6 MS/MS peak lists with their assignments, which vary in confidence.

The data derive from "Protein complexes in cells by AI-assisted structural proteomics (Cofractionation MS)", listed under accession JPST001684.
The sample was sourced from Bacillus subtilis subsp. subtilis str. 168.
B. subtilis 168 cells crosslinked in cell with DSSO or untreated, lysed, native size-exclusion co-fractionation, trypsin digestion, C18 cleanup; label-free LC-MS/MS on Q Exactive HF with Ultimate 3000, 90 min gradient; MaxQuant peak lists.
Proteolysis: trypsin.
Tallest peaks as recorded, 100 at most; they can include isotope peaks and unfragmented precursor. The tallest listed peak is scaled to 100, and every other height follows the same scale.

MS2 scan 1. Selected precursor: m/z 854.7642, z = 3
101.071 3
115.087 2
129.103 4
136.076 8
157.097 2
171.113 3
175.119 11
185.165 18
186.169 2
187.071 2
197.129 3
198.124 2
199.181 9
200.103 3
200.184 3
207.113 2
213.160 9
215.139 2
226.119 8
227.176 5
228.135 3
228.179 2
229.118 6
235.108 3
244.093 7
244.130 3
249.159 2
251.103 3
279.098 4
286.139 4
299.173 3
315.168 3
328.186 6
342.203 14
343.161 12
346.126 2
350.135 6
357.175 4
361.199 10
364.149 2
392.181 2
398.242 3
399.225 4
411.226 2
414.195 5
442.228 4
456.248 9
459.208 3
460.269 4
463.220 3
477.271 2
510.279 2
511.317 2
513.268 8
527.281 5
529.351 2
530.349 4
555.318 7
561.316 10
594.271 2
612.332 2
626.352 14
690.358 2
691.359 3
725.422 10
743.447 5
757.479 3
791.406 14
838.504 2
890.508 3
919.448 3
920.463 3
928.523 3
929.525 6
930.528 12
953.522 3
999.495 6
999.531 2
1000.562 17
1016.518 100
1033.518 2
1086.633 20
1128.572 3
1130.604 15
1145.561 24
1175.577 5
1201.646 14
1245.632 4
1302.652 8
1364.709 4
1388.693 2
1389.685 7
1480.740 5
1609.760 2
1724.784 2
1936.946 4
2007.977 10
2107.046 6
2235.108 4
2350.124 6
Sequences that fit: no peptide assigned

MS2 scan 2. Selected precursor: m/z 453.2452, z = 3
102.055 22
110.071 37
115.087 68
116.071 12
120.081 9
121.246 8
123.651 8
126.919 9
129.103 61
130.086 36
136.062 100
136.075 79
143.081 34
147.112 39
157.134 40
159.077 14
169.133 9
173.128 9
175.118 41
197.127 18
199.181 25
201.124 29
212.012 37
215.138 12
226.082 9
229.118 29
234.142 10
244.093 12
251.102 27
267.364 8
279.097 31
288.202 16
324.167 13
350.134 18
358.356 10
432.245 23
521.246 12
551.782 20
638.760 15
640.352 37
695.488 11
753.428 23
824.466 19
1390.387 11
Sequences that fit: {"AAIDYAIE[Methyl]HGRK": "45%", "AAIDYAIEHGR[Methyl]K": "40%"}
Explained peaks (top candidate):
| m/z | ion |
|---|---|
| 110.071 | imm H |
| 115.087 | a2 |
| 129.103 | y1-H2O |
| 130.086 | y1-NH3 |
| 136.075 | imm Y |
| 143.081 | b2 |
| 147.112 | y1 |
| 350.134 | int(DYA) |
| 551.782 | y9++ |
| 640.352 | y5 |
| 753.428 | y6 |
| 824.466 | y7 |

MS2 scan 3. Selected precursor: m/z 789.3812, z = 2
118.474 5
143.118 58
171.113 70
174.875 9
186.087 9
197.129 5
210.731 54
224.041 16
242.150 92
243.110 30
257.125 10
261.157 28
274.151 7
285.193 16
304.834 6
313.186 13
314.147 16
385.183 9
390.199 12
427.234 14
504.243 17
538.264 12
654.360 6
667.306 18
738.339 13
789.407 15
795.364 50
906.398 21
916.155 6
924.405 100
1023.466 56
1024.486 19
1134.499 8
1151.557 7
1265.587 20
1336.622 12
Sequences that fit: {"AVAANQVEGAYNEGGK": "99%"}
Monoisotopic mass: 1576.7481 Da
Backbone bonds with an ion: 12 of 15
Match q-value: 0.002
Explained peaks:
| m/z | ion |
|---|---|
| 143.118 | a2 |
| 171.113 | b2 |
| 186.087 | int(AN) |
| 242.150 | b3 |
| 243.110 | int(NQ) |
| 257.125 | int(AAN) |
| 261.157 | y3 |
| 285.193 | a4 |
| 313.186 | b4 |
| 314.147 | int(ANQ) |
| 385.183 | int(AANQ) |
| 390.199 | y4 |
| 427.234 | b5 |
| 504.243 | y5 |
| 538.264 | b6-NH3 |
| 654.360 | b7 |
| 667.306 | y6 |
| 738.339 | y7 |
| 795.364 | y8 |
| 906.398 | y9-H2O |
| 924.405 | y9 |
| 1023.466 | y10 |
| 1134.499 | y11-NH3 |
| 1151.557 | y11 |
| 1265.587 | y12 |
| 1336.622 | y13 |

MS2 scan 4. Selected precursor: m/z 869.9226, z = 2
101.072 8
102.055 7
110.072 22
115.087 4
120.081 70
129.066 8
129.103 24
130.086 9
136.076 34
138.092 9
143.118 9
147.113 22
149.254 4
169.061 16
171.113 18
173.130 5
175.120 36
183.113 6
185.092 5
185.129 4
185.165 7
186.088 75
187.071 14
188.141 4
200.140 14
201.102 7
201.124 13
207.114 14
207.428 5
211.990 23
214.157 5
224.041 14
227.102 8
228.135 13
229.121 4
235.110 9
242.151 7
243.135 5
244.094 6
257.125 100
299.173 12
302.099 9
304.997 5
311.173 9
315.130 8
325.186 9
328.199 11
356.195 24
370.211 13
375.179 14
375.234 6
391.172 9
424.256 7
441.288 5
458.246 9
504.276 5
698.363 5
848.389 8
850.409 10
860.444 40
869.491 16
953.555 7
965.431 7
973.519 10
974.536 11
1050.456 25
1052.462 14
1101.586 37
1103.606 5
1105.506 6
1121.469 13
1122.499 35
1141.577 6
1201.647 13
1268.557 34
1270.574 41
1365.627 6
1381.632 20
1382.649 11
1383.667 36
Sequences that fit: {"GQAVLFASDNLTEW[Dioxidation]R": "85%"}
Monoisotopic mass: 1737.8322 Da
Backbone bonds with an ion: 8 of 14
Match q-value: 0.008
Explained peaks:
| m/z | ion |
|---|---|
| 101.072 | imm Q |
| 102.055 | imm E |
| 120.081 | imm F |
| 169.061 | b2-NH3 |
| 175.120 | y1 |
| 186.088 | b2 |
| 257.125 | b3 |
| 299.173 | int(QAV) |
| 328.199 | a4 |
| 356.195 | b4 |
| 375.179 | y2-H2O |
| 850.409 | y6 |
| 965.431 | y7 |
| 1052.462 | y8 |
| 1105.506 | y9-H2O |
| 1270.574 | y10 |
| 1383.667 | y11 |

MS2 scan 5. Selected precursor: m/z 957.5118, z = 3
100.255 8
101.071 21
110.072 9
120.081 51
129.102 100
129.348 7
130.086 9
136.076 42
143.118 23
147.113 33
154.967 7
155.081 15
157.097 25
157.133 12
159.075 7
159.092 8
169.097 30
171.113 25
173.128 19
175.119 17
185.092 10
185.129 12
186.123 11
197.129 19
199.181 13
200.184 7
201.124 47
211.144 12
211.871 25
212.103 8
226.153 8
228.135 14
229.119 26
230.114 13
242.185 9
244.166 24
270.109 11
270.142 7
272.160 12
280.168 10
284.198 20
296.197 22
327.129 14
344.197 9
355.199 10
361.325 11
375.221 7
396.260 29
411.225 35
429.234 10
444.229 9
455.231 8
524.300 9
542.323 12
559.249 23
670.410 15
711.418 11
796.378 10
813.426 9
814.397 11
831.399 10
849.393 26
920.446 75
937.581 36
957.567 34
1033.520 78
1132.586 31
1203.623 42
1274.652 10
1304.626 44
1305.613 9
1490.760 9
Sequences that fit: {"IDLSLKPGLPAFQDTAAVLAEEMAVE[Methyl]K": "40%", "IDLSLKPGLPAFQDTAAVLAE[Methyl]EMAVEK": "25%", "IDLSLKPGLPAFQDTAAVLAEE[Methyl]MAVEK": "25%"}
Explained peaks (top candidate):
| m/z | ion |
|---|---|
| 101.071 | imm Q |
| 120.081 | imm F |
| 129.102 | y1-H2O |
| 130.086 | y1-NH3 |
| 143.118 | int(GL-CO) |
| 147.113 | y1 |
| 155.081 | int(PG) |
| 157.133 | int(LA-CO) |
| 169.097 | int(PA) |
| 171.113 | int(GL) |
| 185.129 | int(LA) |
| 201.124 | a2 |
| 211.144 | int(LP) |
| 226.153 | int(KP) |
| 229.119 | b2 |
| 242.185 | int(LK) |
| 272.160 | y2-H2O |
| 284.198 | int(AVL) |
| 396.260 | int(LKPG) |
| 411.225 | b4-H2O |
| 429.234 | b4 |
| 524.300 | b5-H2O |
| 542.323 | b5 |
| 559.249 | int(PAFQD) |
| 670.410 | b6 |
| 831.399 | y7-H2O |
| 849.393 | y7 |
| 920.446 | y8 |
| 937.581 | b9 |
| 1033.520 | y9 |
| 1132.586 | y10 |
| 1203.623 | y11 |
| 1274.652 | y12 |
| 1490.760 | y14 |

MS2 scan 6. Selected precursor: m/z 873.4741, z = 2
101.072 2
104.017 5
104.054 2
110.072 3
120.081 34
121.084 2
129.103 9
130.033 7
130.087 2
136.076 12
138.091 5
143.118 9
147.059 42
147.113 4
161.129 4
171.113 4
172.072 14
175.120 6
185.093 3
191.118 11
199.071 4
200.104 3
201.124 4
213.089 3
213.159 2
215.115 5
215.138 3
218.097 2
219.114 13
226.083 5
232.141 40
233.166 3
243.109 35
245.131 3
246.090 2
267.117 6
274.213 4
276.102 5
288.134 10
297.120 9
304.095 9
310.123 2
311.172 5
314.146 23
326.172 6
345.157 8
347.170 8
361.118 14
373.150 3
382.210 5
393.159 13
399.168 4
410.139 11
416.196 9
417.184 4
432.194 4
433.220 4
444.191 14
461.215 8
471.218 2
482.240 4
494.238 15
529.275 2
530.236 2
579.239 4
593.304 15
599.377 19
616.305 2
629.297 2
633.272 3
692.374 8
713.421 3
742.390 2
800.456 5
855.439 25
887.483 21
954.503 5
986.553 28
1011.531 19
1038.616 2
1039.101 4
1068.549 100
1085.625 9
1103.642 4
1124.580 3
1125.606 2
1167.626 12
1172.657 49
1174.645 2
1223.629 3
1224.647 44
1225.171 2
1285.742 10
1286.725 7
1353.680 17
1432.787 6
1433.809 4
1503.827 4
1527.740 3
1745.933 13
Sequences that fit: unidentified